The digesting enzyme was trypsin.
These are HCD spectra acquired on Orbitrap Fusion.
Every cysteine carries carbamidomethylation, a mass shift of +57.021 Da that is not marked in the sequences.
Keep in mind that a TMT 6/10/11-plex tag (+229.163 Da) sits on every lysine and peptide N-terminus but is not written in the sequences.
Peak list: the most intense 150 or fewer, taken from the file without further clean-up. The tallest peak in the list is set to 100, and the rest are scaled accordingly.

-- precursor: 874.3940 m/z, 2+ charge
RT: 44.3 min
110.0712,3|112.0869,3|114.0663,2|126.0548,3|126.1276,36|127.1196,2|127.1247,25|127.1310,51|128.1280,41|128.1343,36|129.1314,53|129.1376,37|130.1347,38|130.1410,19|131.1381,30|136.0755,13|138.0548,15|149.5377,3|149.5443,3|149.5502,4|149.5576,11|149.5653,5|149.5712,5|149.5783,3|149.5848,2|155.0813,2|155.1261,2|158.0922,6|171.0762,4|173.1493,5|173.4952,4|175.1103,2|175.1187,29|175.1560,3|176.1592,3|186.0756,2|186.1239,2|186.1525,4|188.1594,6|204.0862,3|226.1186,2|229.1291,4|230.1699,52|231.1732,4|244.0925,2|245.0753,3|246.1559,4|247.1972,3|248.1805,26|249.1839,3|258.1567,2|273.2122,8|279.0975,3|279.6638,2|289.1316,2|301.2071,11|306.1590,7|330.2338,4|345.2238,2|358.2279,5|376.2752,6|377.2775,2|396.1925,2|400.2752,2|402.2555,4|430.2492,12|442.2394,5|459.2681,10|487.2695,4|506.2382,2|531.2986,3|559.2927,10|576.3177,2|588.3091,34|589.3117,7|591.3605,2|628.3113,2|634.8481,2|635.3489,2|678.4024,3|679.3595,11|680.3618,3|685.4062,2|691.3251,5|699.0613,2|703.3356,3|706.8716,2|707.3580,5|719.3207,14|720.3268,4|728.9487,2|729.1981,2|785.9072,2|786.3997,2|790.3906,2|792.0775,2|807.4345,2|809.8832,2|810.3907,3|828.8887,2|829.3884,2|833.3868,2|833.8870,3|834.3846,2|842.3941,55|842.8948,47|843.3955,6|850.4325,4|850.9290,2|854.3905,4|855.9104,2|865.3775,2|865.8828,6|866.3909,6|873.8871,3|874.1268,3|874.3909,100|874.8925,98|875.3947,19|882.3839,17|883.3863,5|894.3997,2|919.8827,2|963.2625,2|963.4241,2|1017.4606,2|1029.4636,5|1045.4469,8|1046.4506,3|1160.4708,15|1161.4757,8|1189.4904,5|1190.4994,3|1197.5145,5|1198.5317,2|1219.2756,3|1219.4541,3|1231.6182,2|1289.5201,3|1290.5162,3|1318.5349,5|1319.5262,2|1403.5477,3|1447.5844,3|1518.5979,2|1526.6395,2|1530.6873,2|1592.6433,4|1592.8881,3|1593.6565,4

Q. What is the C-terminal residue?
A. Arginine, symbol R.

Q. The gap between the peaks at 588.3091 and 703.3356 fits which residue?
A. It works out to 115.0265, which fits aspartate (D) (residue mass 115.0269).

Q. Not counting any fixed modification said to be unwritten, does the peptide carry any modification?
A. No modification to report.

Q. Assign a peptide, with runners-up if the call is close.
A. AEECYYDENVAR
Posterior probability: 99%

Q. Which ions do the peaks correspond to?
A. 874.3909 precursor++ | 874.8925 precursor++ 13C | 129.1314 reporter | 230.1699 whole tag | 127.1310 reporter | 128.1280 reporter | 130.1347 reporter | 129.1376 reporter | 126.1276 reporter | 128.1343 reporter | 588.3091 y5 | 131.1381 reporter | 175.1187 y1 | 127.1247 reporter | 130.1410 reporter | 875.3947 precursor++ 13C2 | 882.3839 b5 | 1160.4708 b7 | 719.3207 b4 | 136.0755 Imm-Y | 430.2492 b2 | 301.2071 b1 | 459.2681 y4 | 559.2927 b3 | 273.2122 a1 | 1161.4757 b7 13C | 1045.4469 b6 | 589.3117 y5 13C | 865.8828 precursor-NH3++ | 158.0922 y1-NH3 | 866.3909 precursor-NH3++ 13C | 1189.4904 y9 | 691.3251 a4 | 1029.4636 y8 | 883.3863 b5 13C | 442.2394 y4-NH3 | 1318.5349 y10 | 231.1732 whole tag 13C | 720.3268 b4 13C | 229.1291 y2-NH3 | 402.2555 a2 | 246.1559 y2 | 854.3905 a5 | 1190.4994 y9 13C | 1403.5477 b9 | 279.0975 int. YD | 1289.5201 b8 | 1046.4506 b6 13C | 531.2986 a3 | 703.3356 y6 | 1290.5162 b8 13C | 245.0753 int. DE | 112.0869 Imm-R-NH3 | 1447.5844 y11 | 345.2238 y3 | 244.0925 int. EN | 127.1196 reporter

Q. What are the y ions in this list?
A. y1, y2, y3, y4, y5, y6, y8, y9, y10 and y11.

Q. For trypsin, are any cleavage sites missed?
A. No missed sites.

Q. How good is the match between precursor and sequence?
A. The m/z calculates to 874.3934, so the error is +0.7 ppm.